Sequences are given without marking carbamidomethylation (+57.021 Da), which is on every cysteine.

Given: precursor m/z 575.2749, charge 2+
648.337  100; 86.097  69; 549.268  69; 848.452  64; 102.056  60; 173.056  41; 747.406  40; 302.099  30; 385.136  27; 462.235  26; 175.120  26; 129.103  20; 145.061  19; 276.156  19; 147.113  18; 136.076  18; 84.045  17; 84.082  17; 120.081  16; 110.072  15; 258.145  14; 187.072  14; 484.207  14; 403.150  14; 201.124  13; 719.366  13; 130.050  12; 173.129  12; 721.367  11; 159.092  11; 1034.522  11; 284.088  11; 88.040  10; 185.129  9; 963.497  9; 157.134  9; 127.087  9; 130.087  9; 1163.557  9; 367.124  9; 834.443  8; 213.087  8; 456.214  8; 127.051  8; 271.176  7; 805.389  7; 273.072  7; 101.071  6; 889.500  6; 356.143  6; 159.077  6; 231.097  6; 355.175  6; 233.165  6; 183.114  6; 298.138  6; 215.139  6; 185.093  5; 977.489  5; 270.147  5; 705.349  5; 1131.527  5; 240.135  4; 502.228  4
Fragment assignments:
| m/z | ion |
|---|---|
| 147.113 | y1 |
| 276.156 | y2 |
| 462.235 | y3 |
| 549.268 | y4 |
| 648.337 | y5 |
| 747.406 | y6 |
| 848.452 | y7 |
| 977.489 | y8 |
| 1034.522 | y9 |
| 173.056 | b2 |
| 302.099 | b3 |
| 403.150 | b4 |
| 129.103 | y1-H2O |
| 130.087 | y1-NH3 |
| 258.145 | y2-H2O |
| 284.088 | b3-H2O |
| 385.136 | b4-H2O |
| 484.207 | b5-H2O |
| 88.040 | a1 |
| 145.061 | a2 |
| 159.077 | GE-CO internal |
| 173.129 | TV-CO internal |
| 183.114 | TV-H2O internal |
| 187.072 | GE internal |
| 201.124 | TV internal |
| 213.087 | ET-H2O internal |
| 231.097 | ET internal |
| 502.228 | VSWE internal |
| 84.045 | immonium E-H2O |
| 84.082 | immonium K-NH3 |
| 102.056 | immonium E |
| 159.092 | immonium W |
Top candidate: DGETVVSWEK
Assignment confidence: confident, 99%
Modifications: none
Elemental formula: C50H76N12O19
Precursor error: +0.2 ppm
Backbone bonds with an ion: 9 of 9
Measured neutral mass: 1148.535 Da
Order taken from the database: none

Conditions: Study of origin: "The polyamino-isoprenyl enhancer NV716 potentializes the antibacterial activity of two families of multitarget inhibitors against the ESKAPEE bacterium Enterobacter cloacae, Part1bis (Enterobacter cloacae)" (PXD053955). The sample was obtained from Enterobacter cloacae. Experimental condition: strain: ATCC 23355; material: cell lysate; extract: streptavidin enrichment of click-labelled proteins. Digested with trypsin. Instrument = Q Exactive Plus. Processing: isotope clusters collapsed and converted to charge 1; other peaks left as measured.